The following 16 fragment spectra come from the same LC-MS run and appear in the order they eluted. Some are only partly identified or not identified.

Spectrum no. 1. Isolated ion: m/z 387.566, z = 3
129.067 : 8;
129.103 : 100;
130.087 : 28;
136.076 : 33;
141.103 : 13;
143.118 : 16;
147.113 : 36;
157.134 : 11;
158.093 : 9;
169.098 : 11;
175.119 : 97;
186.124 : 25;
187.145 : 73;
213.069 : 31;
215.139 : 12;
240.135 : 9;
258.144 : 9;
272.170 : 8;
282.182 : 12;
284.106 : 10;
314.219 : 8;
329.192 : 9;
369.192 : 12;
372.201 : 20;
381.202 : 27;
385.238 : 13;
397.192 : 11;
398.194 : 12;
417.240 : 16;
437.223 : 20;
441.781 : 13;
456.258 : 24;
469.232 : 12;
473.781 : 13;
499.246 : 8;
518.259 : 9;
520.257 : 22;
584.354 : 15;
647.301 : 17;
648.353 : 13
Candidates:
1. TIIK(cam)KPTM(ox)R (likely)
2. TIIK(cam)KP(ox)TMR (unlikely)
The doubt is over which residue is modified.
Interpreted peaks for the leading candidate:
m/z 158.09: y1-NH3
m/z 175.12: y1
m/z 187.15: a2
m/z 215.14: b2
m/z 385.24: y6-CH4SO^2
m/z 417.24: y6^2
m/z 441.78: y7-CH4SO^2
m/z 456.26: y4-CH4SO
m/z 473.78: y7^2
m/z 520.26: y4
m/z 584.35: y5-CH4SO
m/z 648.35: y5

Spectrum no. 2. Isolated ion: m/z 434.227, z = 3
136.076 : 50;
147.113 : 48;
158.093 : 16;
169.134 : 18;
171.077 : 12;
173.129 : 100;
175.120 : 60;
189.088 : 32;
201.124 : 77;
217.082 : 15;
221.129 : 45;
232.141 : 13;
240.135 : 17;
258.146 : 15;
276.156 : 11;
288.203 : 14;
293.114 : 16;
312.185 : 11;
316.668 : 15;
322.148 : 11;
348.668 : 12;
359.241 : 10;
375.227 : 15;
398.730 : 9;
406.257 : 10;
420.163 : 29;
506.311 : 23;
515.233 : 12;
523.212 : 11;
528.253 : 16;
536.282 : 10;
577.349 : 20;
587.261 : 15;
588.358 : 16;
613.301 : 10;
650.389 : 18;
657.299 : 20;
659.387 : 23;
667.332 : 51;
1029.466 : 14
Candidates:
1. DISTSHAAAATVR at M+1 (likely)
Interpreted peaks:
m/z 158.09: y1-NH3
m/z 175.12: y1
m/z 201.12: a2
m/z 398.73: y8^2
m/z 536.28: y11^2
m/z 659.39: y7

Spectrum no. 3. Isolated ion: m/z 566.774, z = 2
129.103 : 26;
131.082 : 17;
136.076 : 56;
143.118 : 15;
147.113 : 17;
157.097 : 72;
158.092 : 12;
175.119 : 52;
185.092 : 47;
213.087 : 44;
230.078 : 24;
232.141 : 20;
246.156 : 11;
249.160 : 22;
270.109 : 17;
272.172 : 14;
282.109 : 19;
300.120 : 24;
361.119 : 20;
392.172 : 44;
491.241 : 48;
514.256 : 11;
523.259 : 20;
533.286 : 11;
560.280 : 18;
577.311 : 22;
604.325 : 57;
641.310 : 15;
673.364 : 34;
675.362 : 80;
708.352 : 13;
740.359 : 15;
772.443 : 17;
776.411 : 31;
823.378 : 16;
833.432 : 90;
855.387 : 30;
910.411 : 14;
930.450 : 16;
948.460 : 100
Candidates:
1. NDMVIAEGQR (probable)
Interpreted peaks:
m/z 158.09: y1-NH3
m/z 175.12: y1
m/z 230.08: b2
m/z 361.12: b3
m/z 560.28: y5
m/z 673.36: y6

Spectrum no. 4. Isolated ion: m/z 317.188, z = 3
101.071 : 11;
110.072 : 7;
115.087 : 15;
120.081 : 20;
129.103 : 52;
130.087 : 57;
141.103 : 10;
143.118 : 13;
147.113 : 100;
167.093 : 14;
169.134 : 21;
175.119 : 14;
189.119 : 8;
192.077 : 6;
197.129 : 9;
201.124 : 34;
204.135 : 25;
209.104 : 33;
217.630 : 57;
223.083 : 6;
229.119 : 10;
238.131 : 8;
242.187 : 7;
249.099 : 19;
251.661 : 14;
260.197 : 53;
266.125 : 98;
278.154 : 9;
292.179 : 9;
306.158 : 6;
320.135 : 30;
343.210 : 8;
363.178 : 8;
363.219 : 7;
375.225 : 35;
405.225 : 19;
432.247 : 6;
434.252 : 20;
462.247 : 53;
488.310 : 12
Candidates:
1. AH(cam)PVLDLK (possible)
2. (cam)-AHPVLDLK (unlikely)
The doubt is over which residue is modified.
Interpreted peaks for the leading candidate:
m/z 110.07: immonium H
m/z 129.10: y1-H2O
m/z 130.09: y1-NH3
m/z 147.11: y1
m/z 169.13: internal PV-CO
m/z 197.13: internal PV
m/z 201.12: internal LD-CO
m/z 229.12: internal LD
m/z 238.13: a2
m/z 242.19: y2-H2O
m/z 260.20: y2
m/z 266.13: b2
m/z 363.18: b3
m/z 375.23: y3
m/z 434.25: a4
m/z 462.25: b4
m/z 488.31: y4

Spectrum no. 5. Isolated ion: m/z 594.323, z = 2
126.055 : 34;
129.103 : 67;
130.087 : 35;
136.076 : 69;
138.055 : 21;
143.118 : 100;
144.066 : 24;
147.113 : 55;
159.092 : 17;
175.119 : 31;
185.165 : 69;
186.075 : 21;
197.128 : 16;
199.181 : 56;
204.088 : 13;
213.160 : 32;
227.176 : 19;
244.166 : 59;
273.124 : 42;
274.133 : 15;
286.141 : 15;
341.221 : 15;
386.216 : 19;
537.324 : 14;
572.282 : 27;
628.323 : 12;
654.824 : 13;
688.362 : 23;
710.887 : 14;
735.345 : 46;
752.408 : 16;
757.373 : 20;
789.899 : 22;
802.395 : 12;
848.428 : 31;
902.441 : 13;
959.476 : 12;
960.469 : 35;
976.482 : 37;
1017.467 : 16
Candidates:
1. LLSADLSQDPK at M+1 (likely)
Interpreted peaks:
m/z 129.10: y1-H2O
m/z 130.09: y1-NH3
m/z 147.11: y1
m/z 199.18: a2
m/z 227.18: b2
m/z 244.17: y2
m/z 802.40: y7
m/z 960.47: y9

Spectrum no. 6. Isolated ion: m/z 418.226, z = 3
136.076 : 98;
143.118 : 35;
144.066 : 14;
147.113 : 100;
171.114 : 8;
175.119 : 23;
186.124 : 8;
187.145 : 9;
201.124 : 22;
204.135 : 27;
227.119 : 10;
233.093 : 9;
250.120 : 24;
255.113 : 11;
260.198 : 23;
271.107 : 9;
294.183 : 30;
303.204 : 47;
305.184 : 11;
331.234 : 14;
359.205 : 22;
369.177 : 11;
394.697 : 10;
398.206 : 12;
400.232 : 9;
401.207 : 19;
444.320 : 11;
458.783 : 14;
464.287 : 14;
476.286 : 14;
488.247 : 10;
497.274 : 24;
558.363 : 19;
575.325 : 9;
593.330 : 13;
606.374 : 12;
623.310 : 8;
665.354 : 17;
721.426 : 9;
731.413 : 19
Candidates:
1. KPN(deam)GVYEAVFK (probable)
Interpreted peaks:
m/z 136.08: immonium Y
m/z 147.11: y1
m/z 294.18: y2
m/z 369.18: internal PN(deam)GV
m/z 398.21: b4
m/z 464.29: y4
m/z 497.27: b5
m/z 575.33: y5-H2O
m/z 593.33: y5

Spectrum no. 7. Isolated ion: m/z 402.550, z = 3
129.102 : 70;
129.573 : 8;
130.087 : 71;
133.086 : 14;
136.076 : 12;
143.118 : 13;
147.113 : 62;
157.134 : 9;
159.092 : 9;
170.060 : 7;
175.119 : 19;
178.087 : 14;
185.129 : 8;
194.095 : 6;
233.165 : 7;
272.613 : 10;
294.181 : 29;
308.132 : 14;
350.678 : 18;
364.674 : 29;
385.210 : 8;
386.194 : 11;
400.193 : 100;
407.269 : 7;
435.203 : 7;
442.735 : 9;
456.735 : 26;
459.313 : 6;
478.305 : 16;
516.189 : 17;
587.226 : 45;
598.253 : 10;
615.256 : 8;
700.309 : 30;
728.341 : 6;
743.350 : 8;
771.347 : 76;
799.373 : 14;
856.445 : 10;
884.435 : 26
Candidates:
1. M(ox)RE(-h2o)EAIALFK (possible)
2. M(ox)REE(-h2o)AIALFK (possible)
The doubt is over which residue is modified.
Interpreted peaks for the leading candidate:
m/z 129.10: y1-H2O
m/z 130.09: y1-NH3
m/z 147.11: y1
m/z 157.13: internal AI-CO
m/z 185.13: internal AI
m/z 272.61: b4^2
m/z 294.18: y2
m/z 308.13: b5^2
m/z 364.67: b6^2
m/z 385.21: internal EAIA
m/z 400.19: b7^2
m/z 407.27: y3
m/z 456.74: b8^2
m/z 478.31: y4
m/z 615.26: b5
m/z 728.34: b6
m/z 799.37: b7

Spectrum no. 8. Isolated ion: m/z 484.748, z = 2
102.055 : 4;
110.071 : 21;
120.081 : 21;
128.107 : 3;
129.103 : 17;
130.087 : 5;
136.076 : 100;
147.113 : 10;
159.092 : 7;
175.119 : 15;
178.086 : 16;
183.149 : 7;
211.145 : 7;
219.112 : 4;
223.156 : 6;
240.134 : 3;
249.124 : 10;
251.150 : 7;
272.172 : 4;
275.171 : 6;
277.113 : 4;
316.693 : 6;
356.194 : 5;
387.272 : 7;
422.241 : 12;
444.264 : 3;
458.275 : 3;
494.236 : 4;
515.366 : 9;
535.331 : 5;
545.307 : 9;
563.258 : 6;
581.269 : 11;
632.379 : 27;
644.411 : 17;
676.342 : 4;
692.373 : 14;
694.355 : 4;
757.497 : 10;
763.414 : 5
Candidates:
1. DGYPLFGAK at M+1 (confident)
Interpreted peaks:
m/z 120.08: immonium F
m/z 129.10: y1-H2O
m/z 130.09: y1-NH3
m/z 136.08: immonium Y
m/z 147.11: y1
m/z 183.15: internal PL-CO
m/z 211.15: internal PL
m/z 275.17: y3
m/z 316.69: y6^2
m/z 422.24: y4
m/z 535.33: y5
m/z 632.38: y6

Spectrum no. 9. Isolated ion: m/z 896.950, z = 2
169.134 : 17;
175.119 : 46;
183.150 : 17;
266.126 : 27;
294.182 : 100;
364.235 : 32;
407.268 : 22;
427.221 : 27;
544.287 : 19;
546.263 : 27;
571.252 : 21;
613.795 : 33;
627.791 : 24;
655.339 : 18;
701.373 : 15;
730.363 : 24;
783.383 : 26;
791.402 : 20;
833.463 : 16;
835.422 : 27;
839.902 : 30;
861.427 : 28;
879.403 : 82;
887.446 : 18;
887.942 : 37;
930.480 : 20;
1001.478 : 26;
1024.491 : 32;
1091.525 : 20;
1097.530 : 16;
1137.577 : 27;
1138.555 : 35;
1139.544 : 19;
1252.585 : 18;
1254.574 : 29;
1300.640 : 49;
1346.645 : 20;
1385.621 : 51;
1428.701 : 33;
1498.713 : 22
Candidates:
1. LPSELNHGQDYMIFK at M+1 (probable)
Interpreted peaks:
m/z 183.15: a2
m/z 294.18: y2
m/z 407.27: y3
m/z 427.22: b4
m/z 546.26: b10^2
m/z 627.79: b11^2
m/z 701.37: y5
m/z 791.40: b7
m/z 839.90: y14^2
m/z 887.45: precursor-H2O^2
m/z 887.94: precursor-NH3^2
m/z 1001.48: y8
m/z 1091.53: b10
m/z 1138.56: y9
m/z 1252.59: y10
m/z 1254.57: b11
m/z 1385.62: b12
m/z 1498.71: b13

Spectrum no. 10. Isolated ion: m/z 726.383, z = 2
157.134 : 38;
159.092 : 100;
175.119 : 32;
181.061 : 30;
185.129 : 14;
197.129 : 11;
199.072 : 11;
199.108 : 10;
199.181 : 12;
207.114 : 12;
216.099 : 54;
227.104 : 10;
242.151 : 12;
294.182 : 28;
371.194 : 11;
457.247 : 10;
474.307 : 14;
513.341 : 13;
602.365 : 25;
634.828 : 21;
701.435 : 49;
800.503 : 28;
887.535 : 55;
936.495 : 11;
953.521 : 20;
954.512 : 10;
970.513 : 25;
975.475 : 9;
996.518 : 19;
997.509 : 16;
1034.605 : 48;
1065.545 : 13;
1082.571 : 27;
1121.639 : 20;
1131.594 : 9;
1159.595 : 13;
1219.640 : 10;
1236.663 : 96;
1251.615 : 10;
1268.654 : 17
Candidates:
1. SQN(deam)SFSVVQSIVR (confident)
Interpreted peaks:
m/z 175.12: y1
m/z 199.07: b2-NH3
m/z 216.10: b2
m/z 474.31: y4
m/z 602.37: y5
m/z 701.44: y6
m/z 800.50: y7
m/z 887.54: y8
m/z 1034.61: y9
m/z 1121.64: y10
m/z 1219.64: y11-NH3
m/z 1236.66: y11

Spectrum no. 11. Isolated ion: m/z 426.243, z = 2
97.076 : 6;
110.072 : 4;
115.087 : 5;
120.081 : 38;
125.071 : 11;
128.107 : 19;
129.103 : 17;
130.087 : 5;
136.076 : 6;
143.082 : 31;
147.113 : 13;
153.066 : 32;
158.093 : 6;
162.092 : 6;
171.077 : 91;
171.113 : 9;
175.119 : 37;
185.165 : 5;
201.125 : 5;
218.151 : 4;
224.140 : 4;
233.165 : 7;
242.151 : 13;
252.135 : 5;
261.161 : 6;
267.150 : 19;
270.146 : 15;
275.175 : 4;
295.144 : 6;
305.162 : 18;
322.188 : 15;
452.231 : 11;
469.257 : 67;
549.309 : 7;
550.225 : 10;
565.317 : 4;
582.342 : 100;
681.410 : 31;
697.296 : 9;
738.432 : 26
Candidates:
1. (ac)-AGVIFFR (probable)
Interpreted peaks:
m/z 120.08: immonium F
m/z 143.08: a2
m/z 153.07: b2-H2O
m/z 158.09: y1-NH3
m/z 171.08: b2
m/z 175.12: y1
m/z 233.17: internal IF-CO
m/z 242.15: a3
m/z 252.14: b3-H2O
m/z 261.16: internal IF
m/z 267.15: internal FF-CO
m/z 270.15: b3
m/z 295.14: internal FF
m/z 305.16: y2-NH3
m/z 322.19: y2
m/z 452.23: y3-NH3
m/z 469.26: y3
m/z 565.32: y4-NH3
m/z 582.34: y4
m/z 681.41: y5
m/z 738.43: y6

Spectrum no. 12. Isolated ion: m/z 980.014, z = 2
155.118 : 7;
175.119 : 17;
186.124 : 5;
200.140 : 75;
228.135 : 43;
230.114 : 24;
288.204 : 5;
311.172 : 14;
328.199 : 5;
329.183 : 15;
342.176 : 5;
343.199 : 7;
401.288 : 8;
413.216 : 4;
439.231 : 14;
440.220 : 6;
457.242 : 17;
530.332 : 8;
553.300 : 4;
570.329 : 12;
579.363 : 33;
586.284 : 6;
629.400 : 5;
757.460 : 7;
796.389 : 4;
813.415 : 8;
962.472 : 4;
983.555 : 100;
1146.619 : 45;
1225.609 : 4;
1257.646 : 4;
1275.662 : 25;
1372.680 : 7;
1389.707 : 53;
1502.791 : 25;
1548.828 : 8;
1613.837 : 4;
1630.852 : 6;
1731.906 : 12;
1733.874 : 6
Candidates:
1. (cam)-GITQLNEYPEQVELLR (possible)
Interpreted peaks:
m/z 175.12: y1
m/z 200.14: a2
m/z 228.14: b2
m/z 230.11: internal TQ
m/z 288.20: y2
m/z 311.17: b3-H2O
m/z 329.18: b3
m/z 343.20: internal ITQ
m/z 401.29: y3
m/z 439.23: b4-H2O
m/z 440.22: b4-NH3
m/z 457.24: b4
m/z 530.33: y4
m/z 553.30: b5-NH3
m/z 570.33: b5
m/z 629.40: y5
m/z 757.46: y6
m/z 796.39: b7-NH3
m/z 813.42: b7
m/z 983.56: y8
m/z 1146.62: y9
m/z 1257.65: y10-H2O
m/z 1275.66: y10
m/z 1372.68: y11-NH3
m/z 1389.71: y11
m/z 1502.79: y12
m/z 1630.85: y13
m/z 1731.91: y14

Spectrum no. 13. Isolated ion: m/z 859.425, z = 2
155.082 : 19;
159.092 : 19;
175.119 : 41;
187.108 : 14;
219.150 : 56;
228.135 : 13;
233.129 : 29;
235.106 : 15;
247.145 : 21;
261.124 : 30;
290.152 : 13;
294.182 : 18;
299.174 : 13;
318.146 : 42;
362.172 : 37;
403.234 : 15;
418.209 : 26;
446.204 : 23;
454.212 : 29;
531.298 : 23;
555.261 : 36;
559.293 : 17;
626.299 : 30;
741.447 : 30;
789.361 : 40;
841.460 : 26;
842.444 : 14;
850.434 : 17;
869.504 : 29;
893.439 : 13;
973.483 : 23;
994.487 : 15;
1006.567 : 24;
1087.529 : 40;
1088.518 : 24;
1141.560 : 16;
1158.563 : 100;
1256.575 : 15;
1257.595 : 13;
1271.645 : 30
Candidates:
1. GAGPYIANLAYATC(cam)FK at M+1 (confident)
Interpreted peaks:
m/z 294.18: y2
m/z 299.17: internal IAN
m/z 318.15: internal GPY
m/z 418.21: a5
m/z 446.20: b5
m/z 454.21: y3
m/z 555.26: y4
m/z 559.29: b6
m/z 626.30: y5
m/z 789.36: y6
m/z 973.48: y8
m/z 1087.53: y9
m/z 1158.56: y10
m/z 1271.65: y11

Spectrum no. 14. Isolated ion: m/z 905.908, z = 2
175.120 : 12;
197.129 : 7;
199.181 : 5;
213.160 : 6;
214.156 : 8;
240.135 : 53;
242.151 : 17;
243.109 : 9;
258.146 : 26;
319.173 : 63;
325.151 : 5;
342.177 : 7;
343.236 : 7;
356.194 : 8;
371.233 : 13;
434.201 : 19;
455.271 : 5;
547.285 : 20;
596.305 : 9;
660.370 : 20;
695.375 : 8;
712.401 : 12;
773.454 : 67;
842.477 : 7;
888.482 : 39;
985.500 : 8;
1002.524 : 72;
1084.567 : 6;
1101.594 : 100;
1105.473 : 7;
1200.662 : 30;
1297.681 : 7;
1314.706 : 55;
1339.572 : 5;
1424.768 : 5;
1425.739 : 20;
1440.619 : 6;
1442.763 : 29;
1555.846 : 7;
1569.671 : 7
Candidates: no reliable match

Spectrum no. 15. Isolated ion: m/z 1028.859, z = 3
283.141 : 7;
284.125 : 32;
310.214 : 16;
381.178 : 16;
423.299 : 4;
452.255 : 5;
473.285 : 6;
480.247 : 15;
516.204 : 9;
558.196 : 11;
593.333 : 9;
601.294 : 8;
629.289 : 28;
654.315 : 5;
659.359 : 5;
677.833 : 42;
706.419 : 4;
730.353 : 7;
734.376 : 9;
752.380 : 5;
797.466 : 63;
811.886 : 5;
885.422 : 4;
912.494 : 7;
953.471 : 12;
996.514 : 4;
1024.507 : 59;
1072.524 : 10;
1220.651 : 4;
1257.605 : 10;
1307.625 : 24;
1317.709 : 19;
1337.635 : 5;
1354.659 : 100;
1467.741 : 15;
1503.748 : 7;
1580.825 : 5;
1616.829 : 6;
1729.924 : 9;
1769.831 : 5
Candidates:
1. AC(cam)FHLPNLAPGEPVILPGQC(cam)DPNINAIR at M+1 (probable)
Interpreted peaks:
m/z 283.14: internal PGQ
m/z 284.13: internal PGE
m/z 310.21: internal PVI
m/z 381.18: internal PGEP
m/z 423.30: internal PVIL
m/z 473.29: y4
m/z 480.25: internal PGEPV
m/z 516.20: b4
m/z 558.20: internal PGQC(cam)D
m/z 593.33: internal PGEPVI
m/z 601.29: a5
m/z 629.29: b5
m/z 654.32: b12^2
m/z 677.83: y12^2
m/z 734.38: y13^2
m/z 752.38: b14^2
m/z 797.47: y7
m/z 912.49: y8
m/z 953.47: b8
m/z 996.51: a9
m/z 1024.51: b9
m/z 1072.52: y9
m/z 1257.61: y11
m/z 1307.63: b12
m/z 1337.64: y12-NH3
m/z 1354.66: y12
m/z 1467.74: y13
m/z 1503.75: b14
m/z 1580.83: y14
m/z 1616.83: b15
m/z 1729.92: b16

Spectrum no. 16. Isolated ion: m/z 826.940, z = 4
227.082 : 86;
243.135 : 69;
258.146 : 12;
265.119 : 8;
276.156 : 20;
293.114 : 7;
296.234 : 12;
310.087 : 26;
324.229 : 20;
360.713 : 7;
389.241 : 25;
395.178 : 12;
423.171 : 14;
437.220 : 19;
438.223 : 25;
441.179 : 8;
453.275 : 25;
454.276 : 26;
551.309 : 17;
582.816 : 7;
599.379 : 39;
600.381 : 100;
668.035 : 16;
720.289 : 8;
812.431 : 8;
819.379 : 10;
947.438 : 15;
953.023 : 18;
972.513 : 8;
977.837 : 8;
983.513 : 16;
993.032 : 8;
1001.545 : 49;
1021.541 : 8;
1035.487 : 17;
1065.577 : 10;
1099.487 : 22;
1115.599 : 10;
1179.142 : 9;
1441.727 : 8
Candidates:
1. LEIPDNHQQVQPPAIVVFDLNTDRELFR at M+1 (probable)
Interpreted peaks:
m/z 243.14: b2
m/z 360.71: y5^2
m/z 453.28: b4
m/z 668.04: y17^3
m/z 812.43: y13^2
m/z 953.02: y16^2
m/z 983.51: y25^3
m/z 993.03: y17-NH3^2
m/z 1001.55: y17^2
m/z 1065.58: y18^2
m/z 1179.14: y20^2

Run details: Sample source (organism): Bombyx mori. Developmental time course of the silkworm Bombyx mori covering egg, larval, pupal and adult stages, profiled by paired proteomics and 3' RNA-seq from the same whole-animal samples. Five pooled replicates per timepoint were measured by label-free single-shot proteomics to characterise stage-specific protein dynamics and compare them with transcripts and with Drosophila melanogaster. Conditions of this sample: material: whole animal; time: pupa, day 3 post-pupation; stage: pupa. Enzyme: trypsin. These are HCD spectra acquired on Orbitrap Exploris 480.